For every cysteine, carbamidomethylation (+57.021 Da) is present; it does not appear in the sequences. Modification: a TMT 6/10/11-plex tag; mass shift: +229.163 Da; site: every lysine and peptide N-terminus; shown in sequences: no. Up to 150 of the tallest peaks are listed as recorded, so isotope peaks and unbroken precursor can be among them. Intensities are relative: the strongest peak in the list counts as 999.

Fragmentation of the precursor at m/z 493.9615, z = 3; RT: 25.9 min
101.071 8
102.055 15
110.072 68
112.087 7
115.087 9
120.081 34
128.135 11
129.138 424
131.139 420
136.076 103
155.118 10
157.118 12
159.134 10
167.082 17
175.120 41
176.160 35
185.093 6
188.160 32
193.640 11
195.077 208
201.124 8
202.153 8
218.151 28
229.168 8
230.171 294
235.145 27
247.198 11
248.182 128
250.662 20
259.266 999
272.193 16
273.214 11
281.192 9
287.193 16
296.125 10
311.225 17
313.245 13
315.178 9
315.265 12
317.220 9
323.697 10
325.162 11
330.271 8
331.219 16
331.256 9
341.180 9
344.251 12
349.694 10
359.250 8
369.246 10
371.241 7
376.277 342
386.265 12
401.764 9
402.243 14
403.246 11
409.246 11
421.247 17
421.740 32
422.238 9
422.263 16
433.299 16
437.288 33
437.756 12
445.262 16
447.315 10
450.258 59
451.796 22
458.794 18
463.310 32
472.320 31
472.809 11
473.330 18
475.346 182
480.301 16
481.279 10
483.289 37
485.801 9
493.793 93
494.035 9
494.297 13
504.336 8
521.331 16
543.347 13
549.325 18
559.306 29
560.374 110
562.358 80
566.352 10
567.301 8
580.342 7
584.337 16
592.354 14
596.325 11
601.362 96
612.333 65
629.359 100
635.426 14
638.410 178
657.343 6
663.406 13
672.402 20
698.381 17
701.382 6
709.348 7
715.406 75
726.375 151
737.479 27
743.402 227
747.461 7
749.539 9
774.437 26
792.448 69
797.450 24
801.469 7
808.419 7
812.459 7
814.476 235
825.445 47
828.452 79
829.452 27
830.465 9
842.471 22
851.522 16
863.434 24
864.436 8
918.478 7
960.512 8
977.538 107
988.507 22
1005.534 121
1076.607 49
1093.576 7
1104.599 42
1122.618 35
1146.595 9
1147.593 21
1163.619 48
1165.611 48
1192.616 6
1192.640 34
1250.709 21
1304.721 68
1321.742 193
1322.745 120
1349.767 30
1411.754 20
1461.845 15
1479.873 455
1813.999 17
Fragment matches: y1 376.28, y2 475.35, y3 638.41, y4 737.48, y4++ 369.25, y5 851.52, b1++ 193.64, b2++ 250.66, b3 629.36, b4 743.40, b5 842.47, b5++ 421.74, b6 1005.53, b7 1104.60, y1-NH3 359.25, b2-NH3 483.29, b3-NH3 612.33, b4-NH3 726.38, b5-NH3 825.45, b6-NH3 988.51, a2 472.32, a3 601.36, a4 715.41, a5 814.48, a6 977.54, a7 1076.61, parent 1479.87, imm E 102.06, imm R-NH3 112.09, imm Y 136.08, cleaved tag 230.17, tag reporter 128.14, tag reporter 129.14, tag reporter 131.14, b5++ 13C 422.24
First choice: RNENVYVK (0.99)
Molecular formula: C60[13C]8H112N16[15N]2O18
Monoisotopic mass: 1478.8611 Da
Bond coverage: 7 of 7
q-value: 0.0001

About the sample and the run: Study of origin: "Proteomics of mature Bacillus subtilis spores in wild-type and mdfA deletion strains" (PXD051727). Source species: Bacillus subtilis PY79. Sample conditions: strain: PY79; material: mature spores; extract: high pH reversed-phase peptide fraction; fraction: 4. The proteins had been digested by trypsin. Measurements were performed with Orbitrap Fusion as the instrument.